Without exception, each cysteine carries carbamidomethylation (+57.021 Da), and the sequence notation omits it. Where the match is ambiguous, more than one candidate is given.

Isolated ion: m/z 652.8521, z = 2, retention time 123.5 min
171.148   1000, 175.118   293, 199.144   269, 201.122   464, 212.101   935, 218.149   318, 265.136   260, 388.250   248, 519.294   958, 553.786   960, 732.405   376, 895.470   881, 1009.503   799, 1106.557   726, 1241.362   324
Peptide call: VVPNYNVMGIAK 99%
Elemental formula: C59H97N15O16S
Monoisotopic mass: 1303.6958 Da
Error: -4.7 ppm
Explained intensity: 90%
Precursor neutral mass: 1303.690 Da
Stretches of unproven order: N6-V7, G9-I10, A11-K12
Ion assignments: [(171.15, "a2"), (199.14, "b2"), (201.12, "y2-NH3"), (212.10, "int. PN"), (218.15, "y2"), (388.25, "y4"), (519.29, "y5"), (553.79, "y10++"), (732.41, "y7"), (895.47, "y8"), (1009.50, "y9"), (1106.56, "y10")]

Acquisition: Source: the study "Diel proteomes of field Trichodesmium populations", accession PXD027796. Conditions of this sample: organism: Trichodesmium; material: colonies of mixed morphology; setting: open ocean surface, subtropical Atlantic; extract: SDS protein extract, tryptic digest. Proteolysis was carried out with trypsin. Mass spectrometer: Q Exactive HF.